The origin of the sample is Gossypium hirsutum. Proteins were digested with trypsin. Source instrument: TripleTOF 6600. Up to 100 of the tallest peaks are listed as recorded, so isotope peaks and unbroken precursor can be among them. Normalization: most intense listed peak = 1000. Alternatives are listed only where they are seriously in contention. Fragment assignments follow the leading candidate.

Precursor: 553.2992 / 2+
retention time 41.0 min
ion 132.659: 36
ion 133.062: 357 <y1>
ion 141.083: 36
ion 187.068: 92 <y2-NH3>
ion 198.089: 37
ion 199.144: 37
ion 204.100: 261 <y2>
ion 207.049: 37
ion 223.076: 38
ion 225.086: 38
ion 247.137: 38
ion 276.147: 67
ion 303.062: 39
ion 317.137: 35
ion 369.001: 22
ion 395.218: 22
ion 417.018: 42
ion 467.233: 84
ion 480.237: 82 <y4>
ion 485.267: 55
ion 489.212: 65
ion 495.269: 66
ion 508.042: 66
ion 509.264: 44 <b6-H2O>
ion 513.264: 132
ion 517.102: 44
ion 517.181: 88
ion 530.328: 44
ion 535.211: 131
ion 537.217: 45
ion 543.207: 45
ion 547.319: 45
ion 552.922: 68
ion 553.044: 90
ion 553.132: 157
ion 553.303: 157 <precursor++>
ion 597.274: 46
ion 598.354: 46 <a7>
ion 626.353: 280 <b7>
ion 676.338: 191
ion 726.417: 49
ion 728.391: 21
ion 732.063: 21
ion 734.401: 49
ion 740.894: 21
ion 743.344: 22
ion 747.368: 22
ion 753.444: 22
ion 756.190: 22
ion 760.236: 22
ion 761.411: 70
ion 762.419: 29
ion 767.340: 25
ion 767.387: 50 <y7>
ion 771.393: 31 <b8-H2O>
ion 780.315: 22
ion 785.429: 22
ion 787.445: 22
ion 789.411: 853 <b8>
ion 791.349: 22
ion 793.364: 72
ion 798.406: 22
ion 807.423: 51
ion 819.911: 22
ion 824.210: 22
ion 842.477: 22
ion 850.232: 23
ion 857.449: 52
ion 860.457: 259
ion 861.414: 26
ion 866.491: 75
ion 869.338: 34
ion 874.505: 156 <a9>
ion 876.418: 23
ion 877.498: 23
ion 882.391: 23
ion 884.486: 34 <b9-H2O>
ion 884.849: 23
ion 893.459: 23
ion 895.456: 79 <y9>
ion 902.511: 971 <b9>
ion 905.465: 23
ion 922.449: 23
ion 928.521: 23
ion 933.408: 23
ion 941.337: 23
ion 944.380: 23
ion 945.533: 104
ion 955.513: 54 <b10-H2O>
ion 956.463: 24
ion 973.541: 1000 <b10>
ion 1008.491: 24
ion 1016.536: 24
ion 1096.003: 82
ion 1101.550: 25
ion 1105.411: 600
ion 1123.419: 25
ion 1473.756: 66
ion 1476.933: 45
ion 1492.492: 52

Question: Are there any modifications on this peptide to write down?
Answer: Nope.

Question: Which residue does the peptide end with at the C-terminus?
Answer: It is asparagine (N).

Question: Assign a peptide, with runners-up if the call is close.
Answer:
1) IPAGSTVYLAN: 95%